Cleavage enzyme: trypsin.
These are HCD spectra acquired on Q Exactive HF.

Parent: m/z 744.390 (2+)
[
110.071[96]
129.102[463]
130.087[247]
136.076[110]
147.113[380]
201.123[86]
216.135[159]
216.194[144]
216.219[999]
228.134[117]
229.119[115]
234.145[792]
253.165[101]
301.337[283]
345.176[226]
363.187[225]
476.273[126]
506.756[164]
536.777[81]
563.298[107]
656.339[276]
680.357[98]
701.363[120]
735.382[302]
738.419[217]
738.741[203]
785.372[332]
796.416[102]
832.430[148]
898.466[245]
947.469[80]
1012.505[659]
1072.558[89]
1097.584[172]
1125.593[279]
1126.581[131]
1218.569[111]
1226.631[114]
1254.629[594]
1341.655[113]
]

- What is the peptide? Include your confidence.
  LRAAEDELNIESK
Certainty: 99%

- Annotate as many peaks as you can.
  m/z 234.145: y2
m/z 1012.505: b9
m/z 1254.629: b11
m/z 129.102: y1-H2O
m/z 147.113: y1
m/z 785.372: b7
m/z 735.382: precursor-H2O++
m/z 1125.593: b10
m/z 656.339: b6
m/z 130.087: y1-NH3
m/z 898.466: b8
m/z 345.176: y3-H2O
m/z 363.187: y3
m/z 506.756: b9++
m/z 216.135: y2-H2O
m/z 832.430: y7
m/z 476.273: y4
m/z 228.134: int LN
m/z 1226.631: a11
m/z 1341.655: b12
m/z 1218.569: y11
m/z 563.298: b10++
m/z 253.165: b2-NH3
m/z 947.469: y8